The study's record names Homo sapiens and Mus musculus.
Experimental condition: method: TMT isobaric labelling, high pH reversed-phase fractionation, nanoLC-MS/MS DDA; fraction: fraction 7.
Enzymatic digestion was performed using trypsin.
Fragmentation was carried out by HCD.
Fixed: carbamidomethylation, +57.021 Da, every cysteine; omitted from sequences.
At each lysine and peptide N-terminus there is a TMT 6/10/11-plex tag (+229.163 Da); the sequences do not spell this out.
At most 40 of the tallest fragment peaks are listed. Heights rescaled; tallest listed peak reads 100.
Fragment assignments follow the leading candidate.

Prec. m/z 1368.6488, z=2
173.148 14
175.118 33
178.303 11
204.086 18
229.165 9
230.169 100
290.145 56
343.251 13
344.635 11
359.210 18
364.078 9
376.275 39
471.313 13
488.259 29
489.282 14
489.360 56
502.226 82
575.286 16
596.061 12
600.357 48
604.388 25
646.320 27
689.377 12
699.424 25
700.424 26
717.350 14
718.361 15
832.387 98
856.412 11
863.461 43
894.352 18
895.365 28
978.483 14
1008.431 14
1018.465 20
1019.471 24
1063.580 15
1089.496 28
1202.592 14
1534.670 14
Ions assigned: 230.17 is whole tag, 359.21 is b1, 376.28 is y1, 488.26 is b2, 489.36 is y2, 575.29 is b3, 604.39 is y3, 646.32 is b4, 717.35 is b5, 832.39 is b6, 863.46 is y6, 978.48 is y7, 1018.47 is b7, 1019.47 is b7 isotope, 1089.50 is b8, 1202.59 is b9
First choice: EESAADWALYTYEDGSDDLK 99%
PTMs: only the fixed ones | Chemical formula: C115[13C]8H180N24[15N]2O44 | Backbone bonds with an ion: 14 of 19 | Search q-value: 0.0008